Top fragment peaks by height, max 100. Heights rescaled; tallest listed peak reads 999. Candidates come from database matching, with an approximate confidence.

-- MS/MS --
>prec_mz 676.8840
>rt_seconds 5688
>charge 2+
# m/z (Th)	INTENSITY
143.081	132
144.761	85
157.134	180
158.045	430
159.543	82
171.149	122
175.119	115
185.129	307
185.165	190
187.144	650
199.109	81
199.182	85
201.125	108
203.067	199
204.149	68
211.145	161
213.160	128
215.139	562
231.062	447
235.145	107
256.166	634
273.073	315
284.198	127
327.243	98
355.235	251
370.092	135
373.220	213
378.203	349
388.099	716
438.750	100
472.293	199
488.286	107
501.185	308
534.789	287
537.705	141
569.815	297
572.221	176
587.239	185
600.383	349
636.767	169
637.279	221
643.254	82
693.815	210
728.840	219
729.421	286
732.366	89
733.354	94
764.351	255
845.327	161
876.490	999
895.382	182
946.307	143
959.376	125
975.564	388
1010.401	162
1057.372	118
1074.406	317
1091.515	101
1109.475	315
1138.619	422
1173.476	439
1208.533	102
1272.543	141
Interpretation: TLYVFEKVPTR
Reliability: 99%
Calculated monoisotopic mass: 1351.7500 Da
Share of listed intensity explained: 34%
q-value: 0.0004
Source protein: Myelin protein P0 (Mpz, P27573)
Protein positions: 143-153
Protein's organism: Mus musculus
Cleavage: one end was not made by the enzyme
Order not shown by the fragments: T1-L2, P9-T10
Matched peaks: 175.119 y1+ | 187.144 a2+ | 215.139 b2+ | 373.220 y3+ | 378.203 b3+ | 438.750 y7++ | 472.293 y4+ | 488.286 y8++ | 569.815 y9++ | 600.383 y5+ | 729.421 y6+ | 876.490 y7+ | 975.564 y8+ | 1138.619 y9+

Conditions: The sample analysed here came from Mus musculus. The proteins underwent trypsin digestion. MS2 spectra: HCD, acquired on Orbitrap Exploris 480.